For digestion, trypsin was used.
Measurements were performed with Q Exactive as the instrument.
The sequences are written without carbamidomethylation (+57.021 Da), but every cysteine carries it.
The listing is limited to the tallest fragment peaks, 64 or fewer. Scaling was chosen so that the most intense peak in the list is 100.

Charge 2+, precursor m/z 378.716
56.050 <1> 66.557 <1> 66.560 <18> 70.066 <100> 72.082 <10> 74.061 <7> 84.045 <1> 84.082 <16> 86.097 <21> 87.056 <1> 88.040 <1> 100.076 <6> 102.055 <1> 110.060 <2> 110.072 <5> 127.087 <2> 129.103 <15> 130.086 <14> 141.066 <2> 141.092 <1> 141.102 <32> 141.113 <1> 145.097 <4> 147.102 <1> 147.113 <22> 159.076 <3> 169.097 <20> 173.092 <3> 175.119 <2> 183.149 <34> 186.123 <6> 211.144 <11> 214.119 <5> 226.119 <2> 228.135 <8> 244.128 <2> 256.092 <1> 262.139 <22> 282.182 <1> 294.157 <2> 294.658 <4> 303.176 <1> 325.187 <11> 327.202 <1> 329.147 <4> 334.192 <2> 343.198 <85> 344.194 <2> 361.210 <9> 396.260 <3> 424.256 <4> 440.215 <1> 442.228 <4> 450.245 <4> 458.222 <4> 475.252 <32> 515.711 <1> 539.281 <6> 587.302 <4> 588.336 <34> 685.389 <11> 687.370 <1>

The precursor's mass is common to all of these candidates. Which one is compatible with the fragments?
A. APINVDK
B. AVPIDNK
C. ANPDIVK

A, peptide APINVDK. In terms of matched b and y ions, the counts are 9 for A, 3 for B and 3 for C.

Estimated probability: 0.99
Peak assignments:
  70.07 imm. P
  72.08 imm. V
  84.08 imm. K-NH3
  86.10 imm. L/I
  87.06 imm. N
  88.04 imm. D
  129.10 y1-H2O
  130.09 y1-NH3
  141.10 a2
  147.11 y1
  169.10 b2
  183.15 internal PI-CO
  186.12 internal NV-CO
  211.14 internal PI
  214.12 internal NV
  228.14 internal IN
  244.13 y2-H2O
  262.14 y2
  282.18 b3
  325.19 internal PIN
  327.20 internal INV
  329.15 internal NVD
  334.19 y6-H2O(2+)
  343.20 y6(2+)
  361.21 y3
  424.26 internal PINV
  442.23 internal INVD
  458.22 y4-NH3
  475.25 y4
  539.28 internal PINVD
  588.34 y5
  685.39 y6